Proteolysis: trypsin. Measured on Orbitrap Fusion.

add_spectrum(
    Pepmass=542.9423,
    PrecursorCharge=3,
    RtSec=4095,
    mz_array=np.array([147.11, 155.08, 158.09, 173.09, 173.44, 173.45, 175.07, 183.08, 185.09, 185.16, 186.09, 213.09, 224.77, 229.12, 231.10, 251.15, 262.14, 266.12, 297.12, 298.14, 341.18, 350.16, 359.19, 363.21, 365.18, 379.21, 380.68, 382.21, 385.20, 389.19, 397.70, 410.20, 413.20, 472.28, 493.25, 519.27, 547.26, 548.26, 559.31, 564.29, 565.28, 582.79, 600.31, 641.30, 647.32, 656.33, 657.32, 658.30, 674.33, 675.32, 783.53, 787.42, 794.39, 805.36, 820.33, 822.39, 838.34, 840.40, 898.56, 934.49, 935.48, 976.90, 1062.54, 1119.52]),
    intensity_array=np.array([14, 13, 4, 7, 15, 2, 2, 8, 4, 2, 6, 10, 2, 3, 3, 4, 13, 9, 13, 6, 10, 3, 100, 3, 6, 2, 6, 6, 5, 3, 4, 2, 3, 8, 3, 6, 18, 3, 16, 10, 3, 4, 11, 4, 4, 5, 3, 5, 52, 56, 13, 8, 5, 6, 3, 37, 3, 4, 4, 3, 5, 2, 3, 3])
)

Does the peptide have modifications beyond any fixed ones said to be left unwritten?
No modifications to list.

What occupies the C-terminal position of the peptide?
Lysine, i.e. K.

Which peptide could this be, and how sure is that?
EANIHQFIDSLPDK (99%)

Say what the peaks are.
mz,ion
147.11,y1
262.14,y2
359.19,y3
472.28,y4
559.31,y5
674.33,y6
787.42,y7
934.49,y8
1062.54,y9
600.31,y10++
565.28,b5
840.40,b7
341.18,y3-H2O
656.33,y6-H2O
183.08,b2-H2O
297.12,b3-H2O
410.20,b4-H2O
547.26,b5-H2O
675.32,b6-H2O
822.39,b7-H2O
935.48,b8-H2O
173.09,a2
158.09,int AN-CO
185.09,int PD-CO
186.09,int AN
213.09,int PD
229.12,int ID
251.15,int IH
266.12,int HQ
379.21,int IHQ
493.25,int NIHQ

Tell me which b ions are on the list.
b5 and b7.

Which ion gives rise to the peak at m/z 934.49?
The peak at m/z 934.49 comes from y8, that is, the last 8 residues (FIDSLPDK), charge 1+.